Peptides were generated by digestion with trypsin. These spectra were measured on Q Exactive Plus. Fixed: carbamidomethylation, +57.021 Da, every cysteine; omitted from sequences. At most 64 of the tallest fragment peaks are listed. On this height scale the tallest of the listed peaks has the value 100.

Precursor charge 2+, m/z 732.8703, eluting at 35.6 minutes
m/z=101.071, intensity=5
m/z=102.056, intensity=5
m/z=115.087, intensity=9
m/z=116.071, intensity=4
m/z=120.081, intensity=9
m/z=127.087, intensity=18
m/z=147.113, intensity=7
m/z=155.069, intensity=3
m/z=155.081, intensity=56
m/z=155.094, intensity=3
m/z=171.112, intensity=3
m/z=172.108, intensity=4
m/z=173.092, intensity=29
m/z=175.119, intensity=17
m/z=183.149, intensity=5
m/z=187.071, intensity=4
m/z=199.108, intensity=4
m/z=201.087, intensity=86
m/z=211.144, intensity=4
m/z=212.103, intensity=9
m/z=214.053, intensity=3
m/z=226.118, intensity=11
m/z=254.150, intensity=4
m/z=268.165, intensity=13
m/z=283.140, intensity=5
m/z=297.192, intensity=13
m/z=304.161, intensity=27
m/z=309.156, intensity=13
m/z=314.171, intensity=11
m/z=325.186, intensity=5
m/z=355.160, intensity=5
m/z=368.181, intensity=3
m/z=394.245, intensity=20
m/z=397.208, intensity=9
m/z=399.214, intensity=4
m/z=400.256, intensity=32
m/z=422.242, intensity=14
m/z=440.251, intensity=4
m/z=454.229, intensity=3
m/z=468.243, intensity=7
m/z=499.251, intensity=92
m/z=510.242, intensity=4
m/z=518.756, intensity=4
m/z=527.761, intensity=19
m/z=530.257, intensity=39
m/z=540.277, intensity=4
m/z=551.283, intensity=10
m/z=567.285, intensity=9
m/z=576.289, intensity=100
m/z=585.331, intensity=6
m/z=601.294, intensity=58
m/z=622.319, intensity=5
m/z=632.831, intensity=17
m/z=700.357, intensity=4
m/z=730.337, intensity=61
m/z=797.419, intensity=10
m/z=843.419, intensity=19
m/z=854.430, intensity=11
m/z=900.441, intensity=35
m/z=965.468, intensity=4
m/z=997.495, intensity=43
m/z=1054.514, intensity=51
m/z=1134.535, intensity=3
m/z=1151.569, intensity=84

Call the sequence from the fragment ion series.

For the precursor at m/z 732.8703 in charge state 2+, the neutral mass is 1463.726 Da.

y series (read from the C-terminus; start 19.018, water plus a proton):
y1 175.119: +156.101 = R
y2 304.161: +129.042 = E
y4 530.257: +226.096 = a gap, perhaps E + P
y5 601.294: +71.037 = A
y6 730.337: +129.043 = E
y7 843.419: +113.082 = L/I
y8 900.441: +57.022 = G
y9 997.495: +97.054 = P
y10 1054.514: +57.019 = G
y11 1151.569: +97.055 = P
Remainder from the last y ion to MH+: 313.16 = an unread stretch

Series: b; read from: N-terminus; start: a proton (1.007):
b2 201.087: +200.080 = a gap, perhaps A + E
b3 314.171: +113.084 = L/I
b5 468.243: +154.072 = a gap, perhaps G + P
b7 622.319: +154.076 = a gap, perhaps G + P

Together the steps give (200.080 Da)LPGPGLEA(226.096 Da)ER, with each open stretch written as its mass. L stands for leucine or isoleucine, which have the same mass.

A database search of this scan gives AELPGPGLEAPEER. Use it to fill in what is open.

- AE: calculated 200.080, observed 200.080
- PE: calculated 226.095, observed 226.096
Calculated mass 1463.726 Da; observed 1463.726 Da.

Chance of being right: 99%
What each peak is: 576.289 = y11++; 499.251 = y9++; 201.087 = b2+; 1151.569 = y11+; 730.337 = y6+; 601.294 = y5+; 155.081 = int. PG; 1054.514 = y10+; 997.495 = y9+; 530.257 = y4+; 900.441 = y8+; 173.092 = a2+; 304.161 = y2+; 843.419 = y7+; 527.761 = y10++; 127.087 = int. PG-CO; 175.119 = y1+; 632.831 = y12++; 422.242 = int. PGPGL; 309.156 = int. PGPG; 268.165 = int. LPG; 314.171 = b3+; 551.283 = int. PGPGLE; 212.103 = int. GPG; 397.208 = int. ELPG; 567.285 = y11-H2O++; 468.243 = b5+; 183.149 = int. LP-CO; 622.319 = b7+; 325.186 = int. GPGL; 102.056 = imm. E; 211.144 = int. LP; 518.756 = y10-H2O++; 440.251 = a5+; 171.112 = int. GL; 1134.535 = y11-NH3+